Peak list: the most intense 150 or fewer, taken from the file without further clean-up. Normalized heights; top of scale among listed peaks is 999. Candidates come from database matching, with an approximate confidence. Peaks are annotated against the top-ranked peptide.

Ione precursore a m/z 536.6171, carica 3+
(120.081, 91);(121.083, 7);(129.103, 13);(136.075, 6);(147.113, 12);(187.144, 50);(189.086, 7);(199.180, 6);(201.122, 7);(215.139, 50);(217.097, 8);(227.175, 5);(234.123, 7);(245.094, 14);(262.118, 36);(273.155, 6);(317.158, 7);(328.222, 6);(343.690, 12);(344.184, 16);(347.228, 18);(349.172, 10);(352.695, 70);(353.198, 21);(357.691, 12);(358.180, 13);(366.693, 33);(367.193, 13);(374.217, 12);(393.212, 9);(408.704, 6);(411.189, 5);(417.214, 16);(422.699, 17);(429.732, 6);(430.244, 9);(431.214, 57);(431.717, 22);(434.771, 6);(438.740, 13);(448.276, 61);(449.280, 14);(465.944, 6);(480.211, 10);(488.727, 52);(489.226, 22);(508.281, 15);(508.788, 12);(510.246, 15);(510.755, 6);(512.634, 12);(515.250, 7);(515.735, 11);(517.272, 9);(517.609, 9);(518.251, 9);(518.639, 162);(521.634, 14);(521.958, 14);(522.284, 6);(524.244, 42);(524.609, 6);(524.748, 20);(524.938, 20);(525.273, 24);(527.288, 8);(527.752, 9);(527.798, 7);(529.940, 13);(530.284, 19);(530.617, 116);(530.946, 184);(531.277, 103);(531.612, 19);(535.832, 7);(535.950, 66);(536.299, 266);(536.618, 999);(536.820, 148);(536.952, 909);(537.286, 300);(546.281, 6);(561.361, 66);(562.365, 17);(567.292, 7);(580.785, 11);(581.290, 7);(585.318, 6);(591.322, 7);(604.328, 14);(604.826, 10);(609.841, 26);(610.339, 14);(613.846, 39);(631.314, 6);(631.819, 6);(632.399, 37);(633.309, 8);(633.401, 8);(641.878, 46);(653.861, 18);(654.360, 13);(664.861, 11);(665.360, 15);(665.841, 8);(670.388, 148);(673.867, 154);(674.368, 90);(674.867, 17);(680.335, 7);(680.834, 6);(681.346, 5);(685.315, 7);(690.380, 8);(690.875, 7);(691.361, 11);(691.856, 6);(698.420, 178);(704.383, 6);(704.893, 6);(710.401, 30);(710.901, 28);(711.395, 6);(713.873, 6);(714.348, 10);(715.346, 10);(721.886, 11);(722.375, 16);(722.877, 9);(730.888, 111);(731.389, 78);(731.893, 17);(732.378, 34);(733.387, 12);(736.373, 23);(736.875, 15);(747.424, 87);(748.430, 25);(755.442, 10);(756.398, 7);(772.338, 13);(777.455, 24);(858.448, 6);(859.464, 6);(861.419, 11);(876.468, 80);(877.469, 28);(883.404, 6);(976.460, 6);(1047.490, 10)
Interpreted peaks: 147.11 is y1 +K, 347.23 is y3 +SL, 448.28 is y4 +T, 561.36 is y5 +L, 632.40 is y6 +A, 747.42 is y7 +D, 374.22 is y7^2, 876.47 is y8 +E, 438.74 is y8^2, 609.84 is y11^2 +RSV, 673.87 is y12^2 +Q, 730.89 is y13^2 +N, 262.12 is b2 +FN, 546.28 is b4 +QR, 633.31 is b5 +S, 317.16 is b5^2, 732.38 is b6 +V, 366.69 is b6^2, 861.42 is b7 +E, 431.21 is b7^2, 488.73 is b8^2 +D, 1047.49 is b9 +A, 524.24 is b9^2, 580.79 is b10^2 +L, 631.31 is b11^2 +T, 129.10 is y1-H2O, 858.45 is y8-H2O, 429.73 is y8-H2O^2, 664.86 is y12-H2O^2, 665.36 is y12-NH3^2, 721.89 is y13-H2O^2, 245.09 is b2-NH3, 715.35 is b6-NH3, 357.69 is b6-H2O^2, 358.18 is b6-NH3^2, 422.70 is b7-NH3^2, 480.21 is b8-NH3^2, 515.74 is b9-NH3^2, 234.12 is a2, 704.38 is a6, 530.62 is p-H2O^3, 530.95 is p-NH3^3, 536.62 is p^3, 187.14 is internal LT-CO, 189.09 is internal TS, 201.12 is internal SL, 215.14 is internal LT, 120.08 is imm F, 121.08 is imm F iso1, 367.19 is b6^2 iso1, 431.72 is b7^2 iso1, 449.28 is y4 iso1, 489.23 is b8^2 iso1, 524.75 is b9^2 iso1, 531.28 is p-NH3^3 iso1, 531.61 is p-NH3^3 iso2, 536.95 is p^3 iso1, 537.29 is p^3 iso2, 562.37 is y5 iso1, 581.29 is b10^2 iso1, 610.34 is y11^2 iso1, 631.82 is b11^2 iso1, 633.40 is y6 iso1, 674.37 is y12^2 iso1, 674.87 is y12^2 iso2, 731.39 is y13^2 iso1, 731.89 is y13^2 iso2, 733.39 is b6 iso1, 748.43 is y7 iso1, 877.47 is y8 iso1
Leading candidate: FNQRSVEDALTSLK (confidence 0.99)
Modified residues: none
Chemical formula: C69H114N20O24
Cleavages seen: 12 of 13
Stretches of unproven order: S12-L13

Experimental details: Sample conditions: run type: standard. Fragmentation type: HCD. These are synthetic peptides, not a digest.